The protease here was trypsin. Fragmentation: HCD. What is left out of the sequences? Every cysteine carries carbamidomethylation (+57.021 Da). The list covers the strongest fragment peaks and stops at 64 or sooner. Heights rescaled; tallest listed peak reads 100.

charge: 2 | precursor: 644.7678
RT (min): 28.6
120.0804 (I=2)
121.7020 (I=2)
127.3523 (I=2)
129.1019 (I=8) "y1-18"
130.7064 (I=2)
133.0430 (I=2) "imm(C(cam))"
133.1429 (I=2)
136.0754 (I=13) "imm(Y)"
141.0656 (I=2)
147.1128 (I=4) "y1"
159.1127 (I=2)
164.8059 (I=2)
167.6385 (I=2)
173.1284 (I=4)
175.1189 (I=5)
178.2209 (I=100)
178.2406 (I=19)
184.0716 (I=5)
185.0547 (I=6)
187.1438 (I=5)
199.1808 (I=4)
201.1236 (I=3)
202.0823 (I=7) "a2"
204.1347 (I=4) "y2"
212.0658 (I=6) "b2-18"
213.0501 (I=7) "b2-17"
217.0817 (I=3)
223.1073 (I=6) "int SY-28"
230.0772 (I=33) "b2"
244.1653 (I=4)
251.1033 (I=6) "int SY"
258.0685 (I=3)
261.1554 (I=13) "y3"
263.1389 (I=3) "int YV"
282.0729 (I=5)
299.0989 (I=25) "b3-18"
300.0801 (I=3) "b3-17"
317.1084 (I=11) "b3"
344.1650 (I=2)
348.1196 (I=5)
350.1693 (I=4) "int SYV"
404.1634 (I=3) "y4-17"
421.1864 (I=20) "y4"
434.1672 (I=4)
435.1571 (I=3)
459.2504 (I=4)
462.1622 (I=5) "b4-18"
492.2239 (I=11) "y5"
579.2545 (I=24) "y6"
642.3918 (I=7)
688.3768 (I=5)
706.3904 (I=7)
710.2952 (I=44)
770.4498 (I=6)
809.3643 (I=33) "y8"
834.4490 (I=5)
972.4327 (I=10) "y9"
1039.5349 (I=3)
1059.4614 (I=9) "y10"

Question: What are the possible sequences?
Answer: NDSYVMSACGGK (near certain)

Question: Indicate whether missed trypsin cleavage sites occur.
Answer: There are none.

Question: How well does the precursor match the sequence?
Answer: The calculated m/z is 644.7685, so the error is -1.0 ppm.